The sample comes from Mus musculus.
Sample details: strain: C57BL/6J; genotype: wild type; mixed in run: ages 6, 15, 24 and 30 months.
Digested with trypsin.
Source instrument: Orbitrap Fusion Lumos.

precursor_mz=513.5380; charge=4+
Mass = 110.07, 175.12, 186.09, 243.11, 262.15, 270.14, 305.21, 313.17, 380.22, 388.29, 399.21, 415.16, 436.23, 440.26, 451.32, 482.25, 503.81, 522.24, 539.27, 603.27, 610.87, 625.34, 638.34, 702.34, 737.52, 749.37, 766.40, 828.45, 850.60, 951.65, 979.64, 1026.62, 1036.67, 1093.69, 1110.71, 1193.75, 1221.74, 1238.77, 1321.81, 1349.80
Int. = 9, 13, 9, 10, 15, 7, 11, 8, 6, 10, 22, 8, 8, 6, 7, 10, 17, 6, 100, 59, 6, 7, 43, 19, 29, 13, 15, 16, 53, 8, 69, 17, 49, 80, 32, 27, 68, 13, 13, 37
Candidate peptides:
#1 [TMTpro]-K[TMTpro]LEGGQQVGM[Oxidation]HSR, probability 0.99
Modified residues: a TMTpro tag on the N-terminus, a TMTpro tag on K1 and oxidation on M10
Chemical formula: C74[13C]14H149N23[15N]4O26S
Precursor error: -0.5 ppm
Share of listed intensity explained: 80%
Bond coverage: 11 of 12
Protein match: Serine/threonine-protein kinase Nek9 (Nek9, Q8K1R7)
Protein's organism: Mus musculus
Precursor neutral mass: 2050.123 Da
Ion assignments: imm(H) (110.07); y1 (175.12); int. GQ (186.09); int. GGQ (243.11); y2 (262.15); intact tag (305.21); y3 (399.21); y4-CH4SO (482.25); y5-CH4SO (539.27); y5 (603.27); y6-CH4SO (638.34); y6 (702.34); b1 (737.52); y7-CH4SO (766.40); b2 (850.60); a3 (951.65); b3 (979.64); b4 (1036.67); b5 (1093.69); a6 (1193.75); b6 (1221.74); a7 (1321.81); b7 (1349.80)